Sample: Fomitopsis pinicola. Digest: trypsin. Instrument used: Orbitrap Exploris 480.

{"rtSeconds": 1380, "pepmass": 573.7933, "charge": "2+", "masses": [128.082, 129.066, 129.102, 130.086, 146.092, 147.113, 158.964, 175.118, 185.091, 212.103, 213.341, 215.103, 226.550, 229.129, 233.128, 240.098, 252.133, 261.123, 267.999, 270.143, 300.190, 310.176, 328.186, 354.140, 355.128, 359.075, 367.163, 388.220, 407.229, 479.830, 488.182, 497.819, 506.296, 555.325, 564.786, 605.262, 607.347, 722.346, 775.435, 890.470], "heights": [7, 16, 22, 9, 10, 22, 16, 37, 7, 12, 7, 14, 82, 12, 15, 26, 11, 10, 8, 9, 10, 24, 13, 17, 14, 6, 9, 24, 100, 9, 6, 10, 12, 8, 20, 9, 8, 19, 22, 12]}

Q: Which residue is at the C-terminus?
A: K, that is, lysine.

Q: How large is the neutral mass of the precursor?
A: 1145.572 Da. Working: subtract the proton mass 1.00728 from the m/z, then multiply by 2.

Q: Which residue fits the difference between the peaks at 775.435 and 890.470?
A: Gap 115.035: aspartate (D), residue mass 115.027.

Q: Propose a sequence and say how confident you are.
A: QQDPATVPYK (prob. 0.99)

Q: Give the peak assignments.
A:
mz,ion
147.113,y1
310.176,y2
407.229,y3
506.296,y4
607.347,y5
775.435,y7
388.220,y7^2+
890.470,y8
129.102,y1-H2O
130.086,y1-NH3
240.098,b2-NH3
354.140,b3-H2O
355.128,b3-NH3
722.346,b7-H2O
229.129,a2
564.786,p-H2O^2+
233.128,internal PY-CO
252.133,internal PAT-H2O
261.123,internal PY
270.143,internal PAT

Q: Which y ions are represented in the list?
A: y1, y2, y3, y4, y5, y7 and y8.

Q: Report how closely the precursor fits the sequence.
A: m/z (calc) = 573.7931; error = +0.3 ppm.

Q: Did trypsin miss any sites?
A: Missed sites: 0.